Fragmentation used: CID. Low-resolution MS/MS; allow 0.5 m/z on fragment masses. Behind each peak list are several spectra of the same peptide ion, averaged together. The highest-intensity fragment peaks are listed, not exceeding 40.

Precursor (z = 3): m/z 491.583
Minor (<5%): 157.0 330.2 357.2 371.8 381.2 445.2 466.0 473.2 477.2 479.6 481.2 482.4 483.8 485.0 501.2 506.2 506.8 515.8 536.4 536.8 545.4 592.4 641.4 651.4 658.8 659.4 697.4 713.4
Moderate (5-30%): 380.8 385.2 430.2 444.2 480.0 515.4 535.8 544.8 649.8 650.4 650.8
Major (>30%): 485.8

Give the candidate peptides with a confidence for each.
GVDITQVTGTGPDGR
Estimated confidence: 0.99
Also possible: none

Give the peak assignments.
  380.8 y8(2+)
  385.2 b4
  430.2 y9(2+)
  444.2 y4
  485.8 parent-18(3+)
  501.2 y5
  544.8 y11(2+)
  649.8 b14(2+) or y13-18(2+)
  658.8 y13(2+)
  713.4 b7